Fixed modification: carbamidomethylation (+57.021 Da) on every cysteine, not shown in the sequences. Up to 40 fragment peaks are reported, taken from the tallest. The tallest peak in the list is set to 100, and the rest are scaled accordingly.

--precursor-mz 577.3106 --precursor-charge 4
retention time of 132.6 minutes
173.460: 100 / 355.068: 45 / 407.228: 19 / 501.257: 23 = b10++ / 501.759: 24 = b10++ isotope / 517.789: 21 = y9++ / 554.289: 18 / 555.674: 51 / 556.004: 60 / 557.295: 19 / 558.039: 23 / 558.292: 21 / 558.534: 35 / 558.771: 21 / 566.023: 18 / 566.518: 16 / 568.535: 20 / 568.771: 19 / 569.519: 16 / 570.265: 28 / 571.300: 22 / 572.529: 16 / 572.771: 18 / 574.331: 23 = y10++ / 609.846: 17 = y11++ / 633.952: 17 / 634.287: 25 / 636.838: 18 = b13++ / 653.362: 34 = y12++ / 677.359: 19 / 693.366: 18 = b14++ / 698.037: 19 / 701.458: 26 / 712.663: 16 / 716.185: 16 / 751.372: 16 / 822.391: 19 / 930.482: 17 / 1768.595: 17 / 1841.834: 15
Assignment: LFGHSSTSALSAILRSPAFTSR
Conf.: 60%
Observed mass: 2305.213 Da

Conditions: The sample is from Mus musculus. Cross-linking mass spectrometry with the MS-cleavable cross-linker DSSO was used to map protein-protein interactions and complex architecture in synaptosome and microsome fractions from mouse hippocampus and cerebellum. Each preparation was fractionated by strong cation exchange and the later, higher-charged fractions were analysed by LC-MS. Recorded for this sample: run type: fraction series; strain: C57BL/6; material: hippocampus; extract: synaptosome fraction; treatment: DSSO cross-linking; fraction: SCX fraction 19. For digestion, trypsin was used. Fragment spectra were generated by CID and measured on LTQ Orbitrap Elite.